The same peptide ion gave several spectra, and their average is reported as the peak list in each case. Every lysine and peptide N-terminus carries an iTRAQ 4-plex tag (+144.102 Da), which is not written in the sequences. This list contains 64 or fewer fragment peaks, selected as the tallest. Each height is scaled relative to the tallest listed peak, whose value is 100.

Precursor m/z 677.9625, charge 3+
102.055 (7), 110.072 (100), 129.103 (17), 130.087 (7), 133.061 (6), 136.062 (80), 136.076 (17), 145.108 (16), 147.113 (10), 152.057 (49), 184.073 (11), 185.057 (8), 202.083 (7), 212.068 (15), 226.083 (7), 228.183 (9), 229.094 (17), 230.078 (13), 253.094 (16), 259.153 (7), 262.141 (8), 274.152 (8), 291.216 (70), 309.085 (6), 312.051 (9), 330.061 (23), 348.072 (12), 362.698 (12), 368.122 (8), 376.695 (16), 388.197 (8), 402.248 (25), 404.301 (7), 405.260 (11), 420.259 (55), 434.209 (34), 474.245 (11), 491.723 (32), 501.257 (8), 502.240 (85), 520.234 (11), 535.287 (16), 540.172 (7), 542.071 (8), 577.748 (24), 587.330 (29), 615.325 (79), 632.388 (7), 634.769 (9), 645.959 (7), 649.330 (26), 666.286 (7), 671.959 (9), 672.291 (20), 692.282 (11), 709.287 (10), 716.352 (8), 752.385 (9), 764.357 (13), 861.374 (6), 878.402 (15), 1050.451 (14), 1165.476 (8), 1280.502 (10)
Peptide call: ENNIHDDGDNDNDEK, probability 99%
Explained intensity: 69%; Bonds covered: 14 of 14; Protein: Niemann-Pick type C1-related protein (NCR1, Q8I266); Protein positions: 689-703; Protein's organism: Plasmodium falciparum; Order taken from the database: none
Fragment annotation:
| m/z | ion |
|---|---|
| 102.055 | imm E |
| 110.072 | imm H |
| 145.108 | whole tag |
| 202.083 | internal-DN-CO |
| 229.094 | internal-NN |
| 230.078 | internal-DN |
| 253.094 | internal-HD |
| 274.152 | b1 |
| 291.216 | y1 |
| 368.122 | internal-HDD |
| 376.695 | b5++ |
| 388.197 | b2 |
| 402.248 | y2-H2O |
| 420.259 | y2 |
| 434.209 | b6++ |
| 474.245 | a3 |
| 491.723 | b7++ |
| 502.240 | b3 |
| 520.234 | b8++ |
| 535.287 | y3 |
| 577.748 | b9++ |
| 587.330 | a4 |
| 615.325 | b4 |
| 634.769 | b10++ |
| 649.330 | y4 |
| 671.959 | p-H2O+++ |
| 672.291 | p-NH3+++ |
| 692.282 | b11++ |
| 709.287 | y11++ |
| 752.385 | b5 |
| 764.357 | y5 |
| 861.374 | y6-NH3 |
| 878.402 | y6 |
| 1050.451 | y8 |
| 1165.476 | y9 |
| 1280.502 | y10 |

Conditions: The biological material was derived from Plasmodium falciparum. Method used for fragmentation: HCD.